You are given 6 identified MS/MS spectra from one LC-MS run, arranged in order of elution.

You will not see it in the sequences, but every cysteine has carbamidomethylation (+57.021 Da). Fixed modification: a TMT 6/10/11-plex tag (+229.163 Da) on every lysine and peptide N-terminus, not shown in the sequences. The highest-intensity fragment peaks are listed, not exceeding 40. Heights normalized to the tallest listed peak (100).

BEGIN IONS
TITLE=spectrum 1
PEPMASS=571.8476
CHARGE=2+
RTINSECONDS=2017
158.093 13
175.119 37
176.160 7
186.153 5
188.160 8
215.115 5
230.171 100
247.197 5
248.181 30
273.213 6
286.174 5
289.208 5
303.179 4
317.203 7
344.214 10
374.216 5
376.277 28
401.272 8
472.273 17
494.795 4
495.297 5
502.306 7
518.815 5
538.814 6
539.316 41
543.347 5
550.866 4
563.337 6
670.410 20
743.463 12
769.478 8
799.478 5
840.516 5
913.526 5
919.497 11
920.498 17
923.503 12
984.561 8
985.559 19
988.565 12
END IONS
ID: NQVVVAAGR, probability 0.99
Protein match: Phosphatidylinositol-glycan-specific phospholipase D (Gpld1, O70362); Species: Mus musculus
Explained peaks: 158.093 = y(1)-NH3; 175.119 = y(1); 215.115 = y(2)-NH3; 230.171 = cleaved tag; 303.179 = y(3); 344.214 = b(1); 374.216 = y(4); 472.273 = b(2); 543.347 = a(3); 563.337 = precursor-NH3^2; 670.410 = b(4); 769.478 = b(5); 799.478 = y(8); 840.516 = b(6)

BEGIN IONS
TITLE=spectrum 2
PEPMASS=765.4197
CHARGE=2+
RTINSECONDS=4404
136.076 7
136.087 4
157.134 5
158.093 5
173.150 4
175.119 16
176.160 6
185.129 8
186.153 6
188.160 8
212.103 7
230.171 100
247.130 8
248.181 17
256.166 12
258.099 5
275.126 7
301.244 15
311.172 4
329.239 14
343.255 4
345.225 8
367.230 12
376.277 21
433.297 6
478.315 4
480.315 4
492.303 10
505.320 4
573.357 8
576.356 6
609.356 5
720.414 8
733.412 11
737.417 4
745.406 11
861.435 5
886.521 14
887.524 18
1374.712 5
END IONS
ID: HLEQFATEGLR, probability 0.90
Protein match: Phospholipid-transporting ATPase IA (Atp8a1, P70704); Species: Mus musculus
Explained peaks: 158.093 = y(1)-NH3; 175.119 = y(1); 230.171 = cleaved tag; 345.225 = y(3); 367.230 = b(1); 480.315 = b(2); 609.356 = b(3); 737.417 = b(4)

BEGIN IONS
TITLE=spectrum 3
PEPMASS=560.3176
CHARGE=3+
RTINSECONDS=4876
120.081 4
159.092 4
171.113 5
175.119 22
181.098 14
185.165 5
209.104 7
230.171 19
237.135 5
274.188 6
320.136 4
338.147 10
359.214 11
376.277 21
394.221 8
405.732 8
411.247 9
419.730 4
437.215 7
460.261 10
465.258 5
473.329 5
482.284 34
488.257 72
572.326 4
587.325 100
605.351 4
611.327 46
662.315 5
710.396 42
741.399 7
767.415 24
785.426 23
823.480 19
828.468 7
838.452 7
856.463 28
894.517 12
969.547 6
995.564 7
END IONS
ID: EEVPTALVEAHVR, probability 0.99
Protein match: SWI/SNF complex subunit SMARCC2 (Smarcc2, Q6PDG5); Species: Mus musculus
Explained peaks: 175.119 = y(1); 209.104 = internal AH; 230.171 = cleaved tag; 237.135 = internal HV; 274.188 = y(2); 320.136 = internal EAH-H2O; 338.147 = internal EAH; 359.214 = b(1); 394.221 = y(3)-NH3; 411.247 = y(3); 437.215 = internal VEAH; 460.261 = a(2); 465.258 = y(4)-NH3; 482.284 = y(4); 488.257 = b(2); 587.325 = b(3); 611.327 = y(5); 710.396 = y(6); 767.415 = b(5)-H2O; 785.426 = b(5); 823.480 = y(7); 828.468 = a(6); 838.452 = b(6)-H2O; 856.463 = b(6); 894.517 = y(8); 969.547 = b(7); 995.564 = y(9)

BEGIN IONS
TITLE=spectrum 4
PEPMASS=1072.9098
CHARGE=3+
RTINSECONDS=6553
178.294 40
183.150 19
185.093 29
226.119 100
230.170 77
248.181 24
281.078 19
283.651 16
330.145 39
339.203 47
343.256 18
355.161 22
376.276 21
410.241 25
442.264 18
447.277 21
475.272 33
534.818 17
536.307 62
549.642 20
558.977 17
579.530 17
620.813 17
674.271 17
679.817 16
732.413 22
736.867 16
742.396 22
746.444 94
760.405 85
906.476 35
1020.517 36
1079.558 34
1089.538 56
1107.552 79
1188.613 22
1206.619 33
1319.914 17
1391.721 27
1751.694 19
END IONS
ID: GSTPTSPYSVPQIAPLPSSTLCPICK, probability 0.90
Protein match: Protein bassoon (Bsn, O88737); Species: Mus musculus
Explained peaks: 185.093 = internal SP; 226.119 = internal PQ; 230.170 = cleaved tag; 339.203 = internal PQI; 376.276 = y(1); 410.241 = internal PQIA; 447.277 = a(3); 475.272 = b(3); 536.307 = y(2); 732.413 = a(6); 742.396 = b(6)-H2O; 746.444 = y(4); 760.405 = b(6); 906.476 = y(5); 1020.517 = b(8); 1079.558 = a(9); 1089.538 = b(9)-H2O; 1107.552 = b(9); 1188.613 = b(10)-H2O; 1206.619 = b(10); 1391.721 = y(10)

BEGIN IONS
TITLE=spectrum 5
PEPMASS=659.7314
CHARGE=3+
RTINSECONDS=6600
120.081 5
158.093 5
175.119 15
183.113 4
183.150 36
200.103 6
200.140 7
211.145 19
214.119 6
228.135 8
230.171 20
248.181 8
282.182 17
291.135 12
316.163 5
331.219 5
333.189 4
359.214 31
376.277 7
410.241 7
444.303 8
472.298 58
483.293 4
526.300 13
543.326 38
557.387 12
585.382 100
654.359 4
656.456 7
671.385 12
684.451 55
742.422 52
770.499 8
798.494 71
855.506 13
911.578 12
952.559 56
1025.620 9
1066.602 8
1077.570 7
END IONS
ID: ELLVNLNPIAQPLASR, probability 0.99
Protein match: H/ACA ribonucleoprotein complex subunit 2 (Nhp2, Q9CRB2); Species: Mus musculus
Explained peaks: 158.093 = y(1)-NH3; 175.119 = y(1); 183.150 = internal PI-CO; 200.103 = internal AQ; 200.140 = internal NL-CO; 211.145 = internal PI; 214.119 = internal VN; 228.135 = internal NL; 230.171 = cleaved tag; 282.182 = internal PIA; 316.163 = y(3)-NH3; 331.219 = a(1); 333.189 = y(3); 359.214 = b(1); 410.241 = internal PIAQ; 444.303 = a(2); 472.298 = b(2); 526.300 = y(5)-NH3; 543.326 = y(5); 557.387 = a(3); 585.382 = b(3); 654.359 = y(6)-NH3; 656.456 = a(4); 671.385 = y(6); 684.451 = b(4); 742.422 = y(7); 770.499 = a(5); 798.494 = b(5); 855.506 = y(8); 911.578 = b(6); 952.559 = y(9); 1025.620 = b(7); 1066.602 = y(10)

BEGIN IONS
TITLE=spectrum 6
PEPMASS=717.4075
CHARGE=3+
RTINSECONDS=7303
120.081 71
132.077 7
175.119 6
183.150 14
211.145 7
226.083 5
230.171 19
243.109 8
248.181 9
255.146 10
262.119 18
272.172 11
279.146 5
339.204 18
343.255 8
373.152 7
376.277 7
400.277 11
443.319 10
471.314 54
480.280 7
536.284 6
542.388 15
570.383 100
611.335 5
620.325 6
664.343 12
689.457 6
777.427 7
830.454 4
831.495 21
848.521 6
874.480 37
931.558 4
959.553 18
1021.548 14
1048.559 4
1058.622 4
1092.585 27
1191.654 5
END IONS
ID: LGAVFNQVAFPLQYTPR, probability 0.99
Protein match: Splicing factor 3B subunit 3 (Sf3b3, Q921M3); Species: Mus musculus
Explained peaks: 120.081 = immonium F; 175.119 = y(1); 183.150 = internal PL-CO; 211.145 = internal PL; 230.171 = cleaved tag; 243.109 = internal NQ; 255.146 = y(2)-NH3; 262.119 = internal FN; 272.172 = y(2); 339.204 = internal PLQ; 343.255 = b(1); 400.277 = b(2); 443.319 = a(3); 471.314 = b(3); 536.284 = y(4); 542.388 = a(4); 570.383 = b(4); 664.343 = y(5); 777.427 = y(6); 831.495 = b(6); 874.480 = y(7); 931.558 = a(7); 959.553 = b(7); 1021.548 = y(8); 1058.622 = b(8); 1092.585 = y(9); 1191.654 = y(10)

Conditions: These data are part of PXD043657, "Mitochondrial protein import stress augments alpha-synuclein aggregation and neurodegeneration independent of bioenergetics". The sample comes from Mus musculus. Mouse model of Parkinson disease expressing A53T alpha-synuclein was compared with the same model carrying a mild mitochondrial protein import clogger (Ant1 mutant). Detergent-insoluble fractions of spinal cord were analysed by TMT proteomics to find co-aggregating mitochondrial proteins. Sample conditions: material: spinal cord, Triton X-100 insoluble fraction; extract: 0.5% Triton X-100 insoluble fraction. The proteins were cleaved with trypsin. These spectra were measured on Orbitrap Fusion Lumos.